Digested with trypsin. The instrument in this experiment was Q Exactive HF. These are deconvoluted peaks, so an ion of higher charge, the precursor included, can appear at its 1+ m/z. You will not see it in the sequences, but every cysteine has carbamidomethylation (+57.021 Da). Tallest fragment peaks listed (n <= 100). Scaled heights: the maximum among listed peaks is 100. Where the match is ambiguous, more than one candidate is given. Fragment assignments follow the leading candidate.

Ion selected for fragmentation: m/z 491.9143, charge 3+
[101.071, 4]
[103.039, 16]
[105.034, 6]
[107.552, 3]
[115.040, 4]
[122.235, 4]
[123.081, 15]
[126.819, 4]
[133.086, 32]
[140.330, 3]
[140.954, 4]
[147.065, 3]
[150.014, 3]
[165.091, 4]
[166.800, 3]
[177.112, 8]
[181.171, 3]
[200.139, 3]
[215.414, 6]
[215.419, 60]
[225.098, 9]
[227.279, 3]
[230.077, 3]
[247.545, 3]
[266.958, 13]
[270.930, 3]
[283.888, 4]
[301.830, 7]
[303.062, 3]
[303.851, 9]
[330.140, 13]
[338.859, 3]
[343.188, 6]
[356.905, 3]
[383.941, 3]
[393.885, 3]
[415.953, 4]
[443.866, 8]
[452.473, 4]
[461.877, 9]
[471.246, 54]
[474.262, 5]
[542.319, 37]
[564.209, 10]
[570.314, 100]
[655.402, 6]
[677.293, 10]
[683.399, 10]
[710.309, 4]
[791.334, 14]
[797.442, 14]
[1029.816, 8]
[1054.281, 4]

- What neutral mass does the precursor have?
  Mass (neutral) 1472.721 Da, computed as (m/z − 1.00728) × 3.

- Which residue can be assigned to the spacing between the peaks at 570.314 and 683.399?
  A difference of 113.085 is observed; it matches leucine or isoleucine (L/I), residue mass 113.084.

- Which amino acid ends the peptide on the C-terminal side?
  Serine, i.e. S.

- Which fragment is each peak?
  {"330.140": "y3", "564.209": "y5", "677.293": "y6", "791.334": "y7", "343.188": "b2", "471.246": "b3", "570.314": "b4", "683.399": "b5", "797.442": "b6", "542.319": "a4", "655.402": "a5", "101.071": "Q immonium"}

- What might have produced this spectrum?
  RWQVINIM[Oxidation]SHSS, 0.99

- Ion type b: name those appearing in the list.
  b2, b3, b4, b5 and b6.

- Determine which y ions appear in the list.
  y3, y5, y6 and y7.

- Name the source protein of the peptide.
  Small ribosomal subunit protein uS17 (rpsQ, P73311), residues 70 to 81.

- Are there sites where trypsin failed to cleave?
  1, on the C-terminal side of R1.